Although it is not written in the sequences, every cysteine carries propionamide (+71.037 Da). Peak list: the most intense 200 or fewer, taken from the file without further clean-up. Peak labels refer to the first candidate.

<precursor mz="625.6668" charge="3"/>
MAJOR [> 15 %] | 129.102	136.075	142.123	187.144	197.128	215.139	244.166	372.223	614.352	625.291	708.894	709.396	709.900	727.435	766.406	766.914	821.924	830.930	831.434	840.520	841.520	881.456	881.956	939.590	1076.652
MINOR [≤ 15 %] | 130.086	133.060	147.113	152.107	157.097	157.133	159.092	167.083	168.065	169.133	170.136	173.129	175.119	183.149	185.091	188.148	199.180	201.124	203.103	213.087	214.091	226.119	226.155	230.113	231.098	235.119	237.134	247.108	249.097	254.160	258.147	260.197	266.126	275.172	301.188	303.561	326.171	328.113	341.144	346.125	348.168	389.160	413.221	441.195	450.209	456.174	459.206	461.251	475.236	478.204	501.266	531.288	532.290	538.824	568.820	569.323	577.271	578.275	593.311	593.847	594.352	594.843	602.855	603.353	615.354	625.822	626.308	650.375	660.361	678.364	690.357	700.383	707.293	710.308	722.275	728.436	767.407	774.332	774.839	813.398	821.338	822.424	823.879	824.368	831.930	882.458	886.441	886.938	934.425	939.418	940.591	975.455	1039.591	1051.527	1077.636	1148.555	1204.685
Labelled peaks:
ion	m/z
y1 +K	147.11
y2 +P	244.17
y3 +G	301.19
y4 +A	372.22
y5 +E	501.27
y6 +L	614.35
y7 +L	727.44
y8 +L	840.52
y9 +V	939.59
y10 +H	1076.65
y10^2+	538.82
y11 +Q	1204.69
y11^2+	602.86
y12^2+ +D	660.36
y13^2+ +P	708.89
y14^2+ +D	766.41
y15^2+ +E	830.93
y16^2+ +T	881.46
b2 +LT	215.14
b4 +ED	459.21
b10	1148.56
y1-H2O	129.10
y1-NH3	130.09
y2-H2O	226.16
y11-H2O^2+	593.85
y11-NH3^2+	594.35
y13-NH3^2+	700.38
y15-H2O^2+	821.92
b2-H2O	197.13
b3-H2O	326.17
b4-H2O	441.20
a2	187.14
int DP-CO	185.09
int TE-CO	203.10
int DP	213.09
int AGP	226.12
int TE	231.10
int HV	237.13
int QH	266.13
int DPD	328.11
int PDQ	341.14
int TED	346.13
int DPDQ	456.17
int PDQH	478.20
int PDQHV	577.27
int PDQHVL	690.36
a2 iso1	188.15
int DP iso1	214.09
int PDQHV iso1	578.28
y11^2+ iso1	603.35
y6 iso1	615.35
y13^2+ iso1	709.40
y13^2+ iso2	709.90
y7 iso1	728.44
y14^2+ iso1	766.91
y15-H2O^2+ iso1	822.42
y15^2+ iso1	831.43
y15^2+ iso2	831.93
y8 iso1	841.52
y16^2+ iso1	881.96
y16^2+ iso2	882.46
y9 iso1	940.59
Top candidate: LTEDPDQHVLLLEAGPK (firm, 99%)
Mods: none; Molecular formula: C83H135N21O28; Theoretical neutral mass: 1873.9785 Da; Precursor error: +0.0 ppm; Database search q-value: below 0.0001; Organism: Bos taurus; Order not fixed by the main ion series: none

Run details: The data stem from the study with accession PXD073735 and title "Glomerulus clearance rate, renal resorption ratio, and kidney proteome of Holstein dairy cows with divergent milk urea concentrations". Taxonomy: Bos taurus. Conditions of this sample: strain: German Holstein; material: kidney cortex and medulla; medium: total mixed ration, 15% crude protein. Proteins were proteolysed with trypsin. The instrument used was Q Exactive HF.